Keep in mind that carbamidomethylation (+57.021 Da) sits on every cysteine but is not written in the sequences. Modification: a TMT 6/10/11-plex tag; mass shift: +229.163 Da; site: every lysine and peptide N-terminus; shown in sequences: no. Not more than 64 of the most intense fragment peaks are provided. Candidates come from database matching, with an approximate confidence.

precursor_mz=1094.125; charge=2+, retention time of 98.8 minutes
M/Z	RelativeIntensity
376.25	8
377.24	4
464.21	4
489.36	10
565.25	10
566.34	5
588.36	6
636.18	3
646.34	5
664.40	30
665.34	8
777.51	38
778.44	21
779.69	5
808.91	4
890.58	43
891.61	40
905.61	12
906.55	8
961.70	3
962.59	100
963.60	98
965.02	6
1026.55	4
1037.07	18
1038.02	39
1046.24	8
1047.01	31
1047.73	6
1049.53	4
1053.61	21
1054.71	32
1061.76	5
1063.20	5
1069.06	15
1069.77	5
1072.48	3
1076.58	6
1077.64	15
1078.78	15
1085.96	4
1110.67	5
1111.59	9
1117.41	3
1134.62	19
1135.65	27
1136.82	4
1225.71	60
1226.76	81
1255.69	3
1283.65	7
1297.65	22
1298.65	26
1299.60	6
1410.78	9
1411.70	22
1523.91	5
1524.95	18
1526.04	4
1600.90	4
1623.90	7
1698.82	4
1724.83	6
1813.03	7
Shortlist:
  AYTVLLYGN(+0.98)GPGYVLK, probability 98%
Theoretical neutral mass: 2186.2393 Da
Order not fixed by the main ion series: A1-Y2, P11-Y13
Marked peaks: y_1 = 376.25; b_2 = 464.21; y_2 = 489.36; b_3 = 565.25; b_3 iso1 = 566.34; y_3 = 588.36; b_4-H2O = 646.34; b_4 = 664.40; b_4 iso1 = 665.34; b_5 = 777.51; b_5 iso1 = 778.44; b_6 = 890.58; y_6 = 905.61; y_6 iso1 = 906.55; y_7 = 962.59; b_7 = 1053.61; y_8 = 1077.64; b_8 = 1110.67; y_9 = 1134.62; b_9 = 1225.71; y_10 = 1297.65; y_11 = 1410.78; y_12 = 1523.91; b_14 = 1698.82

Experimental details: Organism: Homo sapiens. Recorded for this sample: material: bronchoalveolar lavage fluid supernatant; mixed groups: active TB pretreatment and end of treatment in one TMT set; extract: albumin and IgG depleted, C18 StageTip fractionated peptides; fraction: fraction 8. Digestion: trypsin. Setup: Orbitrap Fusion Lumos, CID. Expect fragment mass errors of up to 0.5 m/z.